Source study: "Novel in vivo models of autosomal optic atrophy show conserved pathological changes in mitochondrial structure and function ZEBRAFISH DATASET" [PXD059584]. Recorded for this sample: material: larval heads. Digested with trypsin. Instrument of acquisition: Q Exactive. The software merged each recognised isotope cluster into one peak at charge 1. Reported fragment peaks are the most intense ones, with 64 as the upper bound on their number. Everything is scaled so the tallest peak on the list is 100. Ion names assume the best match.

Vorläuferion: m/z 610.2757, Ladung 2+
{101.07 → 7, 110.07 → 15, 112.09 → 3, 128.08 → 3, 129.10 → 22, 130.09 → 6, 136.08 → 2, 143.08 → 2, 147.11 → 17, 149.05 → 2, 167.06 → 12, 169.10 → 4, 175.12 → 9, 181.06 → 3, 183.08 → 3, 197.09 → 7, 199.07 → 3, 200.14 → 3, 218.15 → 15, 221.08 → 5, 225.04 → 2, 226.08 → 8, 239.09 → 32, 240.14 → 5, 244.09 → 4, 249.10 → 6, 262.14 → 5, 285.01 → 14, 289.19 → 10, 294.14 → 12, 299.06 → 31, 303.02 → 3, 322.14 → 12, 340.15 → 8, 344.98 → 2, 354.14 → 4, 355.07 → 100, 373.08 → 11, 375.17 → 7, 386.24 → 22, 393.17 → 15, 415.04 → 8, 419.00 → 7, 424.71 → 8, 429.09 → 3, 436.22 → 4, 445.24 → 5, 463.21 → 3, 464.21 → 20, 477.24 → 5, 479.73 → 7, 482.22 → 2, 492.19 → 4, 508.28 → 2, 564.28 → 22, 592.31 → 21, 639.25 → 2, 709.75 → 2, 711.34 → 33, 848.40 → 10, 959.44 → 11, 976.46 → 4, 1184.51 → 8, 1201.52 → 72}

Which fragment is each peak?
711.34 (y6), 564.28 (y5), 110.07 (imm H), 322.14 (FSS internal), 959.44 (y8-NH3), 848.40 (y7), 175.12 (y1), 424.71 (y7++), 226.08 (b2-H2O), 101.07 (a1), 479.73 (y8-H2O++), 477.24 (y4), 244.09 (b2), 976.46 (y8), 492.19 (b4-NH3), 354.14 (b3-H2O), 112.09 (imm R-NH3)

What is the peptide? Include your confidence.
QDQHFSSQSR - high

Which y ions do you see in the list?
y1, y4, y5, y6, y7 and y8.

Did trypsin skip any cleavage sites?
Zero.

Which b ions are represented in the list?
b2.

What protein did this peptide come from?
Collagen, type V, alpha 3b isoform X1 (col5a3b, A0A8M6Z682), residues 320 to 329.